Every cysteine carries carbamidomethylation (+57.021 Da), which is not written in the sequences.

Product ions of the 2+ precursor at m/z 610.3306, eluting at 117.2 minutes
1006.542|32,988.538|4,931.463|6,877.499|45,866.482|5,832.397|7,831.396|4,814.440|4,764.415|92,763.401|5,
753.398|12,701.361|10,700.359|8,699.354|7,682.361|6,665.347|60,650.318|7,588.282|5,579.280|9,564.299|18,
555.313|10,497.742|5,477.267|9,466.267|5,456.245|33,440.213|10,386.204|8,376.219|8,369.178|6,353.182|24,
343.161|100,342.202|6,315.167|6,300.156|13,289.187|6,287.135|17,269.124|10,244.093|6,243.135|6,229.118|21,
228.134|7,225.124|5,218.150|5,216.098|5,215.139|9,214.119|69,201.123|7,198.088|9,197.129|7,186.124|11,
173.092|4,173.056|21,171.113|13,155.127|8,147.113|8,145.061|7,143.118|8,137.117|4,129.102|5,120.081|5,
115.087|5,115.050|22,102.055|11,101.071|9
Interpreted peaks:
- 102.055: imm(E)
- 115.050: b1
- 129.102: y1-H2O
- 147.113: y1
- 186.124: a2
- 201.123: y2-NH3
- 214.119: b2
- 215.139: int EI-CO
- 218.150: y2
- 225.124: int EI-H2O
- 229.118: int VE
- 243.135: int EI
- 289.187: y3
- 315.167: a3
- 342.202: int VEI
- 343.161: b3
- 376.219: y4
- 456.245: b4
- 477.267: y5
- 555.313: b5
- 564.299: y6
- 665.347: y7
- 764.415: y8
- 877.499: y9
- 988.538: y10-H2O
- 1006.542: y10
Interpretation: (+43.01)-AVEIVTSTSAAK - confident, 99%
Modifications: carbamylation on the N-terminus; Formula: C51H90N14O20; Theoretical neutral mass: 1218.6456 Da; Intensity explained: 66%; Backbone bonds with an ion: 11 of 11; Protein's organism: Homo sapiens; Precursor neutral mass: 1218.647 Da

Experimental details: Sample source (organism): Homo sapiens. Digestion protease: trypsin. Fragmentation mode: HCD.